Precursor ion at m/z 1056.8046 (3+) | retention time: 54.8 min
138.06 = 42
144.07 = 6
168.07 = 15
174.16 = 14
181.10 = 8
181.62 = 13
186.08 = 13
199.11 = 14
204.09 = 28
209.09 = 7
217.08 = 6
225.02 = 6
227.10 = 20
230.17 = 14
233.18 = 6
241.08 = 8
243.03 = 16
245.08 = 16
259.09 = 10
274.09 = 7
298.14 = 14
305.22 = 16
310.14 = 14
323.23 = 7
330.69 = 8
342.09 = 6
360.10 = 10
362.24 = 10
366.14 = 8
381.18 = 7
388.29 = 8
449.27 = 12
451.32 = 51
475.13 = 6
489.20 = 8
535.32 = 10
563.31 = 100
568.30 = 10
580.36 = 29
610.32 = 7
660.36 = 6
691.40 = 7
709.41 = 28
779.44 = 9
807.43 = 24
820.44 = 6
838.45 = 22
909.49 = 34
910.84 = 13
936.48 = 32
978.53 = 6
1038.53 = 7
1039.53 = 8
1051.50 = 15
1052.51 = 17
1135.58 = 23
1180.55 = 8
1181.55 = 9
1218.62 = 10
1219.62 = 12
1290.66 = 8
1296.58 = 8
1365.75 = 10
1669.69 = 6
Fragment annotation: [(199.11, "int(PE-CO)"), (209.09, "int(PE-H2O)"), (217.08, "int(ED-CO)"), (227.10, "int(PE)"), (241.08, "int(EE-H2O)"), (245.08, "int(ED)"), (259.09, "int(EE)"), (298.14, "int(PEA)"), (305.22, "whole tag"), (342.09, "int(DED-H2O)"), (360.10, "int(DED)"), (362.24, "b1"), (366.14, "int(LAT(ph))"), (449.27, "b2"), (451.32, "y1"), (475.13, "int(DEDD)"), (489.20, "int(PFED)"), (535.32, "a3"), (563.31, "b3"), (568.30, "y7^2"), (580.36, "y2"), (660.36, "b4"), (691.40, "y3-H2O"), (709.41, "y3"), (779.44, "a5"), (807.43, "b5"), (820.44, "y4-H2O"), (838.45, "y4"), (909.49, "y5"), (936.48, "b6"), (1038.53, "y6"), (1039.53, "y6+i"), (1051.50, "b7"), (1052.51, "b7+i"), (1135.58, "y7"), (1180.55, "b8"), (1181.55, "b8+i"), (1218.62, "y8-H3PO4"), (1219.62, "y8-H3PO4+i")]
Assignment: (tmtpro)-GSNPFEDEDDEELAT(ph)PEAEEEK(tmtpro)
P(correct): 99%
Next best: none
Mods: a TMTpro tag on the N-terminus, phosphorylation on T15 and a TMTpro tag on K22
Precursor error: +2.5 ppm
Share of listed intensity explained: 69%
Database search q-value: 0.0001
Protein's organism: Mus musculus
Observed mass: 3167.392 Da
Order not fixed by the main ion series: D9-T15

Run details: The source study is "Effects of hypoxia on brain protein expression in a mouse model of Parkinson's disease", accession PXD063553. Taxon: Mus musculus. Conditions of this sample: strain: C57BL/6J; material: substantia nigra; extract: phosphopeptide enrichment (Fe-NTA); method: TMTpro multiplex, Orbitrap LC-MS/MS; mixed conditions: alpha-synuclein monomer or preformed fibril injection, normoxia (21% oxygen) or hypoxia (11% oxygen). The protein sample was treated with trypsin for digestion. Fragmentation = HCD.